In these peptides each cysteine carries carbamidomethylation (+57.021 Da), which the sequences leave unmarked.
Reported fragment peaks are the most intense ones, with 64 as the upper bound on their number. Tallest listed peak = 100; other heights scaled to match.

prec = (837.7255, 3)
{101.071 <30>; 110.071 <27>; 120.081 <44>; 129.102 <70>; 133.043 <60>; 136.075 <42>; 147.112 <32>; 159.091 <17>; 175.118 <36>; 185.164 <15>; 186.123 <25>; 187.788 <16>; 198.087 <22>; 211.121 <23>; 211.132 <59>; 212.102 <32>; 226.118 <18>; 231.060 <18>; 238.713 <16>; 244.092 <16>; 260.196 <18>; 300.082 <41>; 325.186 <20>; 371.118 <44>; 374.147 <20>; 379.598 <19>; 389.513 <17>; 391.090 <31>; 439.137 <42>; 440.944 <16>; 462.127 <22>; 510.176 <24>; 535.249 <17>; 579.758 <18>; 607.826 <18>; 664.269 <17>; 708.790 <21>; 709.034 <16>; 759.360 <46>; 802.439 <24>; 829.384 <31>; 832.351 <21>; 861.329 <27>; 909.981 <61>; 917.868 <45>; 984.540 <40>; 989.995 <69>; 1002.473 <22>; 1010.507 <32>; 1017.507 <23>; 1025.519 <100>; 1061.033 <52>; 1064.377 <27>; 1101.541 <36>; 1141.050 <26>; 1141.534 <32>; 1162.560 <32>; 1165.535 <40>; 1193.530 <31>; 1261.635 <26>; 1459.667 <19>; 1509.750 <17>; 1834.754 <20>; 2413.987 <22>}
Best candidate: DDCAACSQRPQVLAFSENTTLK
Est. probability: 90%
Alternative assignments: nothing close
Modified residues: only the fixed ones
Calculated monoisotopic mass: 2510.1530 Da
Mass error: +0.7 ppm
Intensity explained: 38%
Source protein: NEDD8-activating enzyme E1 catalytic subunit (LOC116300406, A0A6P8ICA6)
Position in protein: 346-367
Neutral mass: 2510.155 Da
Order not shown by the fragments: S7-Q8, P10-L13, A14-T20
Fragment ions: y1 147.112, y2 260.196, y9 1010.507, y14 2+ 802.439, y16 2+ 909.981, y17 2+ 989.995, y18 2+ 1025.519, y19 2+ 1061.033, y20 2+ 1141.050, b2 231.060, b3 391.090, b4 462.127, b9 1064.377, y1-H2O 129.102, internal PQV 325.186, imm Q 101.071, imm F 120.081, imm C(cam) 133.043

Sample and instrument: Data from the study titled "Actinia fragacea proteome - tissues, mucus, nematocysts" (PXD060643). The analysed material came from Actinia fragacea. Sample details: material: nematocysts; extract: SDT buffer protein extract, trypsin digest. The proteins were cleaved with trypsin. Source instrument: Q Exactive HF.